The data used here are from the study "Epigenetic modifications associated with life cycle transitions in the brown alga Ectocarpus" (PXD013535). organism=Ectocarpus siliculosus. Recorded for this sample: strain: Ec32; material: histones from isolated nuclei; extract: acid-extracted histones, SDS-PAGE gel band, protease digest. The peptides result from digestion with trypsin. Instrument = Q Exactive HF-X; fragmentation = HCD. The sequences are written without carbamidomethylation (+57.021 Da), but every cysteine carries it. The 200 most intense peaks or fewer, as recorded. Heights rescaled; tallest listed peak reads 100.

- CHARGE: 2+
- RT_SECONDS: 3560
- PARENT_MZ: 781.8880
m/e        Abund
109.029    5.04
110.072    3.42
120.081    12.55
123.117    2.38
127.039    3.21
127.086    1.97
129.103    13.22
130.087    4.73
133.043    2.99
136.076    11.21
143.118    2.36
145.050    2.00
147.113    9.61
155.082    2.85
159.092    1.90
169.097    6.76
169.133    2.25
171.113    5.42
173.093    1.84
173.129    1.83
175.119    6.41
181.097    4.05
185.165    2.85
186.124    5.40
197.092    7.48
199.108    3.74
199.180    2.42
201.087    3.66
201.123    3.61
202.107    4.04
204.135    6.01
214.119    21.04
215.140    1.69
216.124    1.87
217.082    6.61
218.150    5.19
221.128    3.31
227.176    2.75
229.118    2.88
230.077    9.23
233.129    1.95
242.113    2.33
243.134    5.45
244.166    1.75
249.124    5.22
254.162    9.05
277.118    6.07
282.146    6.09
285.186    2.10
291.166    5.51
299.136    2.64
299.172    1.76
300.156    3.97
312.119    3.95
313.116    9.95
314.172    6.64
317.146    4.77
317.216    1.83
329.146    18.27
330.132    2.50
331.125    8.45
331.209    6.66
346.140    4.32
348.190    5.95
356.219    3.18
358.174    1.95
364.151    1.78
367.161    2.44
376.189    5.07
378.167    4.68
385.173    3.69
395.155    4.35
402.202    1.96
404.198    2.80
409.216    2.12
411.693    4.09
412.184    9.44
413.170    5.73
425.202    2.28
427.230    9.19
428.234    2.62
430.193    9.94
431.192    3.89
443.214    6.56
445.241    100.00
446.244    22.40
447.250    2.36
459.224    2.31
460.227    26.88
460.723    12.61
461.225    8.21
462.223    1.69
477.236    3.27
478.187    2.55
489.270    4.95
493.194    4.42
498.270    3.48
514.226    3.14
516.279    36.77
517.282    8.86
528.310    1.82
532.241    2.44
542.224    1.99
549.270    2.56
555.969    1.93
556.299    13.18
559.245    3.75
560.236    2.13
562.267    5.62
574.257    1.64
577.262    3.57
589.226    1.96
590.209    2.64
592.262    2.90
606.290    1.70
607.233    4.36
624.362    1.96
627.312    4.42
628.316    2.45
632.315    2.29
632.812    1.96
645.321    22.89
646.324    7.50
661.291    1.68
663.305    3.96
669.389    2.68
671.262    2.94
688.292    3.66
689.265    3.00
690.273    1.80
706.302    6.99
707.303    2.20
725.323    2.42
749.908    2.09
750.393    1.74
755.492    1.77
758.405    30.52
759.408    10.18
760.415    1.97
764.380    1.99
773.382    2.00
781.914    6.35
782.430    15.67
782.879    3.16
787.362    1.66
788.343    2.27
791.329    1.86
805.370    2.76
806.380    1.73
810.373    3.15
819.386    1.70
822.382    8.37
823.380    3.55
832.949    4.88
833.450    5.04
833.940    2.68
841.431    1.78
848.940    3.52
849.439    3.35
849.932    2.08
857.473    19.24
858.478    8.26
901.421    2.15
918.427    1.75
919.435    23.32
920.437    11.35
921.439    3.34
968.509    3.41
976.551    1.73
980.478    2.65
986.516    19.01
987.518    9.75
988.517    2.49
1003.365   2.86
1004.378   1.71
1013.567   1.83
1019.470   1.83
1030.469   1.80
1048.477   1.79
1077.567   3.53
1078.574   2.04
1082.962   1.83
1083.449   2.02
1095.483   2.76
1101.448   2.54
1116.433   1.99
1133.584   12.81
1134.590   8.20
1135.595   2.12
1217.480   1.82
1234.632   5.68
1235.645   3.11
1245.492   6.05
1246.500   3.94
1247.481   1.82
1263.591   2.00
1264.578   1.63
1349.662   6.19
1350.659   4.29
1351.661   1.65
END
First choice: VNDTFEVIEAPGSGK
Est. probability: 0.99
Theoretical neutral mass: 1561.7624 Da | Source protein: FAD/NAD(P)-binding domain-containing protein (Esi_0003_0039, D7FVU6) | Position in protein: 383-397 | Organism: Ectocarpus siliculosus | Measured neutral mass: 1561.761 Da | Residues whose order the peaks leave open: V1-N2
Peak labels:
  147.113 y1
  204.135 y2
  291.166 y3
  348.190 y4
  445.241 y5
  516.279 y6
  645.321 y7
  758.405 y8
  857.473 y9
  986.516 y10
  1133.584 y11
  1234.632 y12
  1349.662 y13
  214.119 b2
  329.146 b3
  430.193 b4
  577.262 b5
  706.302 b6
  805.370 b7
  129.103 y1-18
  130.087 y1-17
  427.230 y5-18
  498.270 y6-18
  627.312 y7-18
  968.509 y10-18
  197.092 b2-17
  312.119 b3-17
  412.184 b4-18
  413.170 b4-17
  560.236 b5-17
  688.292 b6-18
  787.362 b7-18
  788.343 b7-17
  1030.469 b9-17
  186.124 a2
  402.202 a4
  549.270 a5
  773.382 parent-17^2
  127.086 internal PG-28
  155.082 internal PG
  169.097 internal AP
  173.093 internal EA-28
  201.087 internal EA
  201.123 internal EV-28
  215.140 internal IE-28
  217.082 internal DT
  221.128 internal TF-28
  229.118 internal EV
  230.077 internal ND
  242.113 internal PGS
  243.134 internal IE
  249.124 internal TF
  277.118 internal FE
  299.136 internal PGSG
  313.116 internal NDT-18
  314.172 internal IEA
  331.125 internal NDT
  346.140 internal DTF-18
  358.174 internal FEV-18
  364.151 internal DTF
  376.189 internal FEV
  378.167 internal TFE
  477.236 internal TFEV
  489.270 internal FEVI
  493.194 internal DTFE
  120.081 F immonium
  428.234 y5-18 iso1
  446.244 y5 iso1
  447.250 y5 iso2
  517.282 y6 iso1
  628.316 y7-18 iso1
  646.324 y7 iso1
  707.303 b6 iso1
  759.408 y8 iso1
  760.415 y8 iso2
  806.380 b7 iso1
  858.478 y9 iso1
  987.518 y10 iso1
  988.517 y10 iso2
  1134.590 y11 iso1
  1135.595 y11 iso2
  1235.645 y12 iso1
  1350.659 y13 iso1
  1351.661 y13 iso2